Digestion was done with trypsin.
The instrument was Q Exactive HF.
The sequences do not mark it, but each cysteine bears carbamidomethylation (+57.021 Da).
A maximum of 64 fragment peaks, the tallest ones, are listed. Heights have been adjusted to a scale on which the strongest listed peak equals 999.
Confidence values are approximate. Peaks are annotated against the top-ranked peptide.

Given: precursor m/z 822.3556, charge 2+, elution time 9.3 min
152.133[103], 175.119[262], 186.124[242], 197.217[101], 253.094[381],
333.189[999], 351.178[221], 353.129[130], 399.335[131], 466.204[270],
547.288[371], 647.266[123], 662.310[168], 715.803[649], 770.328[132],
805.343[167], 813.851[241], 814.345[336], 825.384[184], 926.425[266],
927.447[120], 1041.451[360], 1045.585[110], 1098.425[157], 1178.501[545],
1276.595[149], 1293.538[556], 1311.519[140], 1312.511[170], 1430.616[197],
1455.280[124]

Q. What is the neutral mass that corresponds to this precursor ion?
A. Evaluating 2 × (m/z − 1.00728) gives 1642.697 Da.

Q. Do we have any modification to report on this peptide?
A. None to report.

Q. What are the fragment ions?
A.
- 175.119: y(1)
- 333.189: y(3)
- 547.288: y(5)
- 662.310: y(6)
- 825.384: y(7)
- 926.425: y(8)
- 1041.451: y(9)
- 1178.501: y(10)
- 1293.538: y(11)
- 647.266: y(11)++
- 1430.616: y(12)
- 715.803: y(12)++
- 351.178: b(3)
- 466.204: b(4)
- 1311.519: b(11)
- 186.124: a(2)
- 813.851: precursor-NH3++
- 253.094: HD internal
- 814.345: precursor-NH3++ isotope
- 1312.511: b(11) isotope

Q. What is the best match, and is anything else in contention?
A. NVHDHDTYDVDGTR (confidence 0.99)

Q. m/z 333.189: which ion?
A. The ion at m/z 333.189 is y(3), corresponding to the last 3 residues (GTR), charge 1+.

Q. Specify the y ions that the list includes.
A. y1, y3, y5, y6, y7, y8, y9, y10, y11 and y12.

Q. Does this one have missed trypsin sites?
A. No missed sites.

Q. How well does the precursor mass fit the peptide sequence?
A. The error is -0.3 ppm relative to the theoretical m/z of 822.3559.